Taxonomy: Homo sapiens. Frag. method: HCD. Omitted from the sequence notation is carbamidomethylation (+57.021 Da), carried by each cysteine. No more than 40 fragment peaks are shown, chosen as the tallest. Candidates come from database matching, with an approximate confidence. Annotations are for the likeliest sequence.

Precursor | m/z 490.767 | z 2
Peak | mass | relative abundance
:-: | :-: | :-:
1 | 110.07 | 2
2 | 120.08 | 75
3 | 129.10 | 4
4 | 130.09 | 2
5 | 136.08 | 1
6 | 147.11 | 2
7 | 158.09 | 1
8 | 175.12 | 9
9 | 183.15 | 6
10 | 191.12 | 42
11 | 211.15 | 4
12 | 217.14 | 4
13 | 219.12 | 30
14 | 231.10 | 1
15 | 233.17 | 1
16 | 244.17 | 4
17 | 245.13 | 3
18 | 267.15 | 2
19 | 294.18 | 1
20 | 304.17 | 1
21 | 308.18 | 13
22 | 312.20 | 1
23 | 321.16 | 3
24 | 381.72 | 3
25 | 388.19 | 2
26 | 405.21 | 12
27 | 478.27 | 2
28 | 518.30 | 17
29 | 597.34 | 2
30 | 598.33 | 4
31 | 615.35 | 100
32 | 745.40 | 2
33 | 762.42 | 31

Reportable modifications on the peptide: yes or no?
No reportable modification.

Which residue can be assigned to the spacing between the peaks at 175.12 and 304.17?
Measured gap 129.05 versus residue mass 129.04: a match to glutamate (E).

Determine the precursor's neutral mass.
Neutral mass = 2 × (m/z − 1.00728) = 979.519 Da.

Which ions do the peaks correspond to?
120.08 Imm-F
158.09 y1-17
175.12 y1
183.15 internal PL-28
191.12 a2
211.15 internal PL
217.14 internal FP-28
219.12 b2
231.10 internal TE
245.13 internal FP
294.18 internal PLT-18
304.17 y2
308.18 y5^2
312.20 internal PLT
381.72 y6^2
388.19 y3-17
405.21 y3
518.30 y4
597.34 y5-18
598.33 y5-17
615.35 y5
745.40 y6-17
762.42 y6

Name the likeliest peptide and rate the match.
AFFPLTER, confident, 99%

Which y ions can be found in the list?
y1, y2, y3, y4, y5 and y6.

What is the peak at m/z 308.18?
The m/z 308.18 peak is y5^2, meaning the last 5 residues (PLTER), charge 2+.